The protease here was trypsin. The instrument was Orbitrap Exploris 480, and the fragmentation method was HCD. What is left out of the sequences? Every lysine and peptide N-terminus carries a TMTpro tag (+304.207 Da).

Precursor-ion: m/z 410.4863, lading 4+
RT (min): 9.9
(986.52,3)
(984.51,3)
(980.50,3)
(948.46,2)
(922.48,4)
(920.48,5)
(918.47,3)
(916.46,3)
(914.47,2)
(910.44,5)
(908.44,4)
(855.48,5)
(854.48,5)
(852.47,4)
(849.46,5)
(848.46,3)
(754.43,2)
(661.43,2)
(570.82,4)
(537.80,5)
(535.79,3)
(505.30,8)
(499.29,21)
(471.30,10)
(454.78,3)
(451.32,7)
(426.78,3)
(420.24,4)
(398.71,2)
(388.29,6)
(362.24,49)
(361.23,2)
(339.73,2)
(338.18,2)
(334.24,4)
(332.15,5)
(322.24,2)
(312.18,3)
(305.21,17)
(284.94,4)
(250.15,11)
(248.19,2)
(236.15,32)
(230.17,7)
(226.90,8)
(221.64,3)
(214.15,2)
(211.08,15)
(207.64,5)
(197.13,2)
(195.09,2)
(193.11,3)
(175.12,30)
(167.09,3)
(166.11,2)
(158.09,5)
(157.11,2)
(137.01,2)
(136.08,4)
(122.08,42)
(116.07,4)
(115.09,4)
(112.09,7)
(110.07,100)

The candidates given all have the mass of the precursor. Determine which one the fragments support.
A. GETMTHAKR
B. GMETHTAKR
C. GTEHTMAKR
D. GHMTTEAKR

Which one? D, GHMTTEAKR.

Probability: 0.99
Fragment matches: 110.07 (H immonium) | 112.09 (R-NH3 immonium) | 157.11 (y1-H2O) | 158.09 (y1-NH3) | 175.12 (y1) | 250.15 (b2++) | 305.21 (whole tag) | 334.24 (a1) | 339.73 (y3++) | 362.24 (b1) | 454.78 (y5++) | 471.30 (a2) | 499.29 (b2) | 505.30 (y6++) | 570.82 (y7++) | 661.43 (y3-NH3)